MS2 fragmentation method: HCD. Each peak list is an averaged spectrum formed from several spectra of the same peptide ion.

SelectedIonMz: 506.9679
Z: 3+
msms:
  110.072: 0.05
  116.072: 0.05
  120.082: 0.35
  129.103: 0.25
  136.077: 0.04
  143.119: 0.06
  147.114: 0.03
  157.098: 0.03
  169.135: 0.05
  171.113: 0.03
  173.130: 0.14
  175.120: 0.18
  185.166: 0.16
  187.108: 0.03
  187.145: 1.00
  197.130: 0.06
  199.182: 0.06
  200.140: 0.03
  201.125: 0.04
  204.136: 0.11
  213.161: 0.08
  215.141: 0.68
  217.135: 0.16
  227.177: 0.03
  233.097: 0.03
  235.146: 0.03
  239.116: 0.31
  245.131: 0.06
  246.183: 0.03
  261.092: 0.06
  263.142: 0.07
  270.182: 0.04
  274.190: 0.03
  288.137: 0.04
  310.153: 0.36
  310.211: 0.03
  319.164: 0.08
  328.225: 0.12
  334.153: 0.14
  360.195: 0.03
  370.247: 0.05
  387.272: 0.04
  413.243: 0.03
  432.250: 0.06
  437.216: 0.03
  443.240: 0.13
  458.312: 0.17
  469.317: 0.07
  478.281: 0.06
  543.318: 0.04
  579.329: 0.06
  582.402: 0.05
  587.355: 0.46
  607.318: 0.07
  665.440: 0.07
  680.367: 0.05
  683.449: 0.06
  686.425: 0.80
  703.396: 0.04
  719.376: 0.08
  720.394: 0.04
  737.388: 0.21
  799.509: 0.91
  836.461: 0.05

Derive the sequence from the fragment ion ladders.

The precursor ion at m/z 506.9679 carries charge 3+, so its neutral mass is 1517.882 Da.

Reading from the C-terminal end, the y series starts at water plus a proton (19.018):
y1 147.114: +128.096 = K
y2 204.136: +57.022 = G
y3 319.164: +115.028 = D
y4 432.250: +113.086 = L/I
y6 680.367: +248.117 = a gap that fits F + T (order open)
y7 737.388: +57.021 = G
y8 836.461: +99.073 = V
From the end of the y ladder to the whole peptide (MH+): 682.43 = a gap that this step does not resolve

b ions, from the N-terminus, starting at a proton (1.007):
b2 200.140: +199.133 = a gap that fits A + K (order open)
b4 370.247: +170.107 = a gap that fits A + V, or G + L/I (order open)
b5 469.317: +99.070 = V
b6 582.402: +113.085 = L/I
b7 683.449: +101.047 = T

Combined: (199.133 Da)(170.107 Da)VLTVG(248.117 Da)LDGK. These steps give only the mass of each gap. I and L are not distinguished.

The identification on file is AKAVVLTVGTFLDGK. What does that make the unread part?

199.133 Da is AK, whose residues add up to 199.132.
170.107 Da is AV, whose residues add up to 170.106.
248.117 Da is TF, whose residues add up to 248.116.
Calculated mass 1517.882 Da; observed 1517.882 Da.

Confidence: firm, 99%
Ion assignments:
m/z 120.08: Imm-F
m/z 129.10: y1-H2O
m/z 737.39: y7
m/z 204.14: y2
m/z 319.16: y3
m/z 719.38: y7-H2O
m/z 665.44: b7-H2O
m/z 469.32: b5
m/z 432.25: y4
m/z 683.45: b7
m/z 582.40: b6
m/z 836.46: y8
m/z 370.25: b4
m/z 680.37: y6
m/z 200.14: b2
m/z 147.11: y1
m/z 360.20: y7-H2O^2
m/z 187.11: y2-NH3